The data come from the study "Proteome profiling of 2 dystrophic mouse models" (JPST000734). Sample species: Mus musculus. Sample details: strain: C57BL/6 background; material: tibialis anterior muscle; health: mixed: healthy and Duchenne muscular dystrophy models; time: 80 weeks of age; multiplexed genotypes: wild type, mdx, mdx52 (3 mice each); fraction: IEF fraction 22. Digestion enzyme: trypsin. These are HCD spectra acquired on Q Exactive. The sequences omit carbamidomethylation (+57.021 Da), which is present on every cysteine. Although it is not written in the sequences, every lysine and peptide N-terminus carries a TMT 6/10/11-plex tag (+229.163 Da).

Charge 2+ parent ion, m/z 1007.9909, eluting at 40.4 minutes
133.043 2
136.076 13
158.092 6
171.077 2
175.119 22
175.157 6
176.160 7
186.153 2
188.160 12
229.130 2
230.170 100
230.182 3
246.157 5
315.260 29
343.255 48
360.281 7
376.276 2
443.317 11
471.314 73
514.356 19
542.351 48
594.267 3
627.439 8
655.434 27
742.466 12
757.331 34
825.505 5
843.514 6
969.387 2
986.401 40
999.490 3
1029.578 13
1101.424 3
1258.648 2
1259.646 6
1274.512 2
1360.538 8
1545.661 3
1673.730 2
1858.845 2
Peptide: LQALSTADGGDYSCTAR - very high
Modifications: only the fixed ones
Elemental formula: C80[13C]4H136N23[15N]O31S
Calculated mass: 2013.9629 Da
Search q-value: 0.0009
Source protein: Hemicentin-2 (Hmcn2, A2AJ76)
Position in protein: 3673-3689
Measured neutral mass: 2013.967 Da
Matched peaks: 133.043 (immonium C(cam)); 136.076 (immonium Y); 158.092 (y1-NH3); 175.119 (y1); 229.130 (y2-NH3); 230.170 (whole tag); 246.157 (y2); 315.260 (a1); 343.255 (b1); 443.317 (a2); 471.314 (b2); 514.356 (a3); 542.351 (b3); 594.267 (y5); 627.439 (a4); 655.434 (b4); 742.466 (b5); 757.331 (y6); 825.505 (b6-H2O); 843.514 (b6); 986.401 (y9); 1029.578 (b8); 1101.424 (y10); 1258.648 (b11); 1360.538 (y13)